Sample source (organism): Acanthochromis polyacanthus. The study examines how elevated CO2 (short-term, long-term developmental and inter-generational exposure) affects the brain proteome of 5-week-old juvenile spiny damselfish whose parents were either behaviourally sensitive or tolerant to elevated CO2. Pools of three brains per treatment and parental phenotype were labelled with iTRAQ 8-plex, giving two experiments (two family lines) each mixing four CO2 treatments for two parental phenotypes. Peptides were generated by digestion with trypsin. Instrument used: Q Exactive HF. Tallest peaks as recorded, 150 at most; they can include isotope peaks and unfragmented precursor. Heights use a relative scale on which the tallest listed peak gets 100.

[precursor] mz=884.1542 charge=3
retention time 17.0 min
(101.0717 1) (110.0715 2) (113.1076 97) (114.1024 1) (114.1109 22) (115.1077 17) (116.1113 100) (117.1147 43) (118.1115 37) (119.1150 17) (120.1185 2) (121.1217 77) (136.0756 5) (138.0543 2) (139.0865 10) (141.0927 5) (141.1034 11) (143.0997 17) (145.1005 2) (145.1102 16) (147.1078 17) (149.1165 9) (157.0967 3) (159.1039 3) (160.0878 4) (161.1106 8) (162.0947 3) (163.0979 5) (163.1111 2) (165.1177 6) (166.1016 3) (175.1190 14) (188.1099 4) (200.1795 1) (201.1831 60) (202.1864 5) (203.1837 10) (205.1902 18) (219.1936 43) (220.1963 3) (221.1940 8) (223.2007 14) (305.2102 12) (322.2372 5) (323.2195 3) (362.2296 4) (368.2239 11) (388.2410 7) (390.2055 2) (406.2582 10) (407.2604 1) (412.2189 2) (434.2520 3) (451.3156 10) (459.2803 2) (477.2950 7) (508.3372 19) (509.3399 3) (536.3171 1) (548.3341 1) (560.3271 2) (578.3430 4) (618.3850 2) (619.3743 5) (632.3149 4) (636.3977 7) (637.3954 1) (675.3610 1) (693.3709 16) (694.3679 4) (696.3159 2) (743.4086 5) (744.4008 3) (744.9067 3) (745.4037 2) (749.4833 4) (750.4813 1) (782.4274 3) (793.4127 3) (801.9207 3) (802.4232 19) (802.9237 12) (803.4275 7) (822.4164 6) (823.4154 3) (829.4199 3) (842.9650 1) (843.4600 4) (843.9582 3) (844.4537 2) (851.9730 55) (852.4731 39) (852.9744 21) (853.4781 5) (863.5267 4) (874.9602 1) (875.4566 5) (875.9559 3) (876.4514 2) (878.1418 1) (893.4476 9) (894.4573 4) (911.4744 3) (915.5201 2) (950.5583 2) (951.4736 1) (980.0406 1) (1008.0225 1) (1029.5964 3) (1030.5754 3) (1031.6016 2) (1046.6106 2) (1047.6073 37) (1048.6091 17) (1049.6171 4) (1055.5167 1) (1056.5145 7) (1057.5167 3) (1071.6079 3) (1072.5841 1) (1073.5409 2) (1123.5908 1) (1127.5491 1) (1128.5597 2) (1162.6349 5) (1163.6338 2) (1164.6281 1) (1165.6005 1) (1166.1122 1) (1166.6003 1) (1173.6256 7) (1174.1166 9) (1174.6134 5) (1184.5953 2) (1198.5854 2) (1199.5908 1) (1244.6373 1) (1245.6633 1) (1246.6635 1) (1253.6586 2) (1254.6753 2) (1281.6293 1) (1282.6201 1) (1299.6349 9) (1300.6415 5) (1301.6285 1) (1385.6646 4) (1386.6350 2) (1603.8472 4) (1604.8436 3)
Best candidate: [iTRAQ8plex]-TATDEAYK[iTRAQ8plex]DPSNLQGK[iTRAQ8plex]
Match probability: 0.99
PTMs: an iTRAQ 8-plex tag on the N-terminus, an iTRAQ 8-plex tag on K8 and an iTRAQ 8-plex tag on K16
Molecular formula: C94[13C]21H188N29[15N]3O38
Intensity explained: 54%
Bonds covered: 15 of 15
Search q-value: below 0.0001
Neutral mass: 2649.441 Da
Order not shown by the fragments: none
Annotation: 101.0717: Q immonium, 113.1076: tag reporter, 114.1024: tag reporter, 114.1109: tag reporter, 115.1077: tag reporter, 116.1113: tag reporter, 117.1147: tag reporter, 118.1115: tag reporter, 119.1150: tag reporter, 120.1185: tag reporter, 121.1217: tag reporter, 136.0756: Y immonium, 305.2102: whole tag, 406.2582: b1, 407.2604: b1 isotope, 412.2189: int(PSNL), 451.3156: y1, 459.2803: b2-H2O, 477.2950: b2, 508.3372: y2, 509.3399: y2 isotope, 560.3271: b3-H2O, 578.3430: b3, 618.3850: y3-H2O, 619.3743: y3-NH3, 636.3977: y3, 637.3954: y3 isotope, 675.3610: b4-H2O, 693.3709: b4, 694.3679: b4 isotope, 749.4833: y4, 750.4813: y4 isotope, 793.4127: b9-H2O++, 802.4232: b9++, 802.9237: b9++ isotope, 803.4275: b9++ 2nd isotope, 822.4164: b5, 823.4154: b5 isotope, 863.5267: y5, 878.1418: prec-H2O+++, 893.4476: b6, 894.4573: b6 isotope, 950.5583: y6, 951.4736: b12++, 1008.0225: b13++, 1029.5964: y7-H2O, 1030.5754: y7-NH3, 1047.6073: y7, 1048.6091: y7 isotope, 1049.6171: y7 2nd isotope, 1056.5145: b7, 1057.5167: b7 isotope, 1162.6349: y8, 1163.6338: y8 isotope, 1164.6281: y8 2nd isotope, 1603.8472: b9, 1604.8436: b9 isotope